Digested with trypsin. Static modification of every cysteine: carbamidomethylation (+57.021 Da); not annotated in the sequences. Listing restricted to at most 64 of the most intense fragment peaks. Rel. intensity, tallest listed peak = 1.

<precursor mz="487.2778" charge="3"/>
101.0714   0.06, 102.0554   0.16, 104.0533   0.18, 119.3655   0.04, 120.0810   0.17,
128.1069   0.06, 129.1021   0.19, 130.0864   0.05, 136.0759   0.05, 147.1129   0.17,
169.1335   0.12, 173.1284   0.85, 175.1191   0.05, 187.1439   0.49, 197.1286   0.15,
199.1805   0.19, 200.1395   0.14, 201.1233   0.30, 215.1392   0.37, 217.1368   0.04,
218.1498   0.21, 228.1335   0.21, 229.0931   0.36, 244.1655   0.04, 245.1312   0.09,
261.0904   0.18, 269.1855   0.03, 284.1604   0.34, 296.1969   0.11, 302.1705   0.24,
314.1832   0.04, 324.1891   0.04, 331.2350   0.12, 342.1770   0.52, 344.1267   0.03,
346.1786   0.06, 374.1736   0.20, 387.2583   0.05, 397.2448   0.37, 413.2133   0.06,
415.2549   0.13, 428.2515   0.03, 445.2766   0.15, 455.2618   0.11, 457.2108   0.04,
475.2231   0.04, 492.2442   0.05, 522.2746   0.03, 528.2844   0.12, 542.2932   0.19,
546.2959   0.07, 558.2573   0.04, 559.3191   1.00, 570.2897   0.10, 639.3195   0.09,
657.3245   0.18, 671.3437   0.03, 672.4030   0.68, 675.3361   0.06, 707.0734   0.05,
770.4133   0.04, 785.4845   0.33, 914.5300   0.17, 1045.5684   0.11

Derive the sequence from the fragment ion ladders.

Precursor (3+) at m/z 487.2778: neutral mass 1458.812 Da.

y fragments, read from the C-terminus, starting with one water and one proton (19.018):
y1 147.1129: +128.0951 = K
y2 218.1498: +71.0369 = A
y3 331.2350: +113.0852 = L/I
y4 445.2766: +114.0416 = N
y5 559.3191: +114.0425 = N
y6 672.4030: +113.0839 = L/I
y7 785.4845: +113.0815 = L/I
y8 914.5300: +129.0455 = E
y9 1045.5684: +131.0384 = M
From the end of the y ladder to the whole peptide (MH+): 414.25 = a gap, not read here

The b ions, taken from the N-terminus, build up from a proton (1.007):
b2 201.1233: +200.1160 = a gap that may be L/I + S, or T + V (this step gives no order)
b3 302.1705: +101.0472 = T
b4 415.2549: +113.0844 = L/I
b5 546.2959: +131.0410 = M
b6 675.3361: +129.0402 = E

These singly charged ions give only part of the sequence: <200.1160>TLMELLNNLAK. L is written for L/I.

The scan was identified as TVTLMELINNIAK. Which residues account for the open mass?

200.1160: TV, 200.116 by calculation
Peptide mass: 1458.812 Da (calculated).

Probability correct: 99%
Peak assignments: 147.1129 -> y1 +K, 218.1498 -> y2 +A, 331.2350 -> y3 +I, 445.2766 -> y4 +N, 559.3191 -> y5 +N, 672.4030 -> y6 +I, 785.4845 -> y7 +L, 914.5300 -> y8 +E, 1045.5684 -> y9 +M, 201.1233 -> b2 +TV, 302.1705 -> b3 +T, 415.2549 -> b4 +L, 546.2959 -> b5 +M, 675.3361 -> b6 +E, 129.1021 -> y1-H2O, 130.0864 -> y1-NH3, 200.1395 -> y2-H2O, 428.2515 -> y4-NH3, 542.2932 -> y5-NH3, 284.1604 -> b3-H2O, 397.2448 -> b4-H2O, 528.2844 -> b5-H2O, 657.3245 -> b6-H2O, 770.4133 -> b7-H2O, 173.1284 -> a2, 387.2583 -> a4, 187.1439 -> int. TL-CO, 197.1286 -> int. TL-H2O, 215.1392 -> int. TL, 217.1368 -> int. LM-CO, 228.1335 -> int. IN, 229.0931 -> int. NN, 245.1312 -> int. LM, 261.0904 -> int. ME, 342.1770 -> int. INN, 346.1786 -> int. TLM, 374.1736 -> int. LME, 413.2133 -> int. NNIA, 455.2618 -> int. LINN, 475.2231 -> int. TLME, 102.0554 -> E immonium, 104.0533 -> M immonium